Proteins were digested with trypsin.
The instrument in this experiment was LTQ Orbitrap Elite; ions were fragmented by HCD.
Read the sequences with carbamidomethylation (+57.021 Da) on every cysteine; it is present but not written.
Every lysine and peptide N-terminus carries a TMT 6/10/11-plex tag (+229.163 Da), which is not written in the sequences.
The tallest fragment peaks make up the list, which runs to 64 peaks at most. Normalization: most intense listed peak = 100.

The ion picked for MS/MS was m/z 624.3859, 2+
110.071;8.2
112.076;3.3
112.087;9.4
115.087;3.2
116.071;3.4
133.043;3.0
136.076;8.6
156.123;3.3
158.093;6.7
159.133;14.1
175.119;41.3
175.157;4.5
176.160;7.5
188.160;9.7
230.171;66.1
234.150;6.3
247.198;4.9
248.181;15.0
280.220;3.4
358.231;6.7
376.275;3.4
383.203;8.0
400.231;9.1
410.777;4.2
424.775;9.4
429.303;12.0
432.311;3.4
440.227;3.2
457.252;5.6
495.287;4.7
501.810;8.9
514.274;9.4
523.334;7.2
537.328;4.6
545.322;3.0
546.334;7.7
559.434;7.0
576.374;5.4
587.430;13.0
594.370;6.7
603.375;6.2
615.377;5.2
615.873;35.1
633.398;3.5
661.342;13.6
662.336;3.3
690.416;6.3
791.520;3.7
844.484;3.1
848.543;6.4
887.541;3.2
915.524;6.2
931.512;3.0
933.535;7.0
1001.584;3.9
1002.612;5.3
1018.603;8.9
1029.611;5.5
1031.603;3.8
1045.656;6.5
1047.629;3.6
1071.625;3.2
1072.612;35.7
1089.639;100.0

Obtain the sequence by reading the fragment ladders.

The precursor at m/z 624.3859, charge 2+, has a neutral mass of 1246.757 Da.

y series, read from the C-terminus, beginning at water plus a proton (19.018):
y1 175.119: +156.101 = R
y ion 400.231: +225.112 = maybe P + Q; order not shown
y ion 457.252: +57.021 = G
y ion 514.274: +57.022 = G
y ion 661.342: +147.068 = F
The gap from the last y ion to the whole peptide (MH+) is 586.42, which corresponds to K(+229.16) with the terminal +229.16

b ladder (N-terminus first), start = proton (1.007):
b1 587.430: +586.423 = K(+229.16) with the terminal +229.16
b3 791.520: +204.090 = maybe F + G; order not shown
b4 848.543: +57.023 = G
b6 1002.612: +154.069 = maybe G + P; order not shown
Between the last b ion and the whole peptide (MH+ - H2O): 227.14 = maybe A + R, or L/I + N, or Q + V; order not shown

b 1002.612 plus y 175.119 differs from the neutral mass plus two protons by 71.04 = A

Partial sequence: KFGG{154.069}AR.

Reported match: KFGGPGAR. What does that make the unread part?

PG accounts for the 154.069 gap (calc. 154.074).
Its calculated mass is 1246.755 Da, and the precursor gives 1246.757.

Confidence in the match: confident, 99%
Fragment matches:
112.087: immonium R-NH3
158.093: y1-NH3
175.119: y1
230.171: intact tag
383.203: y4-NH3
400.231: y4
424.775: b4++
440.227: y5-NH3
457.252: y5
501.810: b6++
514.274: y6
537.328: b7++
559.434: a1
587.430: b1
615.377: prec-H2O++
615.873: prec-NH3++
661.342: y7
791.520: b3
848.543: b4
1002.612: b6